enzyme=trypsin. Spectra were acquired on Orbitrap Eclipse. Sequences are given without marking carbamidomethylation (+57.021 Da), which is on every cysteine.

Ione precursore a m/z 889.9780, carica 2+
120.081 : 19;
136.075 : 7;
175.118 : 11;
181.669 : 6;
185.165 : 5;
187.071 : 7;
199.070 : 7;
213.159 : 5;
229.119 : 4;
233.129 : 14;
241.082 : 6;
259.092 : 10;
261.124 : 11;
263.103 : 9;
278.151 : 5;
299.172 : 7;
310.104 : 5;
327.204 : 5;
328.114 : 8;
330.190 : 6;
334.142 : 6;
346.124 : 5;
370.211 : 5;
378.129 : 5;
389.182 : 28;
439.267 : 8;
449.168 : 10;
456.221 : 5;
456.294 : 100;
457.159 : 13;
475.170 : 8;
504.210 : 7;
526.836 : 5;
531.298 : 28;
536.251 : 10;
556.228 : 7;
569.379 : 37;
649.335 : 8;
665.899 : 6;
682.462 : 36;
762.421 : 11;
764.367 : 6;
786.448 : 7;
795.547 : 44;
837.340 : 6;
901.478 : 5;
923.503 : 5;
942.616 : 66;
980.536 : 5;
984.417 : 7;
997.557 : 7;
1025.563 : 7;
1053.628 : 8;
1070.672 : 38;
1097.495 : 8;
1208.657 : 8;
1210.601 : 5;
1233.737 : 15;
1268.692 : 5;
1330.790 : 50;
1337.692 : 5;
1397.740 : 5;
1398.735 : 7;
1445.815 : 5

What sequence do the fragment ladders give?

The precursor's neutral mass is 1777.941 Da, given m/z 889.9780 and charge 2+.

y-ion series, C-terminus onward, starting at 19.018 (water plus a proton):
y1 175.118: +156.100 = R
y(n) 456.294: +281.176 = a gap of unknown composition
y(n) 569.379: +113.085 = L/I
y(n) 682.462: +113.083 = L/I
y(n) 795.547: +113.085 = L/I
y(n) 942.616: +147.069 = F
y(n) 1070.672: +128.056 = Q
y(n) 1233.737: +163.065 = Y
y(n) 1330.790: +97.053 = P
y(n) 1445.815: +115.025 = D
Remaining mass between the last y ion and MH+: 333.13 = a mass that would fit F + W, or M(+15.99) + W

Here is the b series, read from the N-terminus and starting from a proton (1.007):
b(n) 187.071: +186.064 = a mass that would fit W, or A + D, or E + G
b(n) 334.142: +147.071 = F
b(n) 449.168: +115.026 = D
b(n) 837.340: +388.172 = a gap of unknown composition
b(n) 984.417: +147.077 = F
b(n) 1097.495: +113.078 = L/I

Partial sequence: [186.064 Da]FDPYQFLLL[281.176 Da]R. Leu and Ile weigh the same, so both are written L.

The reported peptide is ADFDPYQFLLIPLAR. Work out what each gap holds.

The gap of 186.064 is AD, calculated 186.064.
The gap of 281.176 is PLA, calculated 281.174.
Peptide mass: 1777.940 Da (calculated).

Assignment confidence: 0.99
Annotation: imm(F) 120.081, imm(Y) 136.075, y1+ 175.118, b2+ 187.071, int(PY-CO) 233.129, int(PY) 261.124, int(DF) 263.103, b3+ 334.142, int(DFD) 378.129, int(PYQ) 389.182, y4-NH3+ 439.267, b4+ 449.168, y4+ 456.294, int(DPYQ) 504.210, int(PYQF) 536.251, y5+ 569.379, int(PYQFL) 649.335, y11++ 665.899, y6+ 682.462, int(PYQFLL) 762.421, y7+ 795.547, b7+ 837.340, y8+ 942.616, b8+ 984.417, y9+ 1070.672, b9+ 1097.495, y10+ 1233.737, y11+ 1330.790, y12+ 1445.815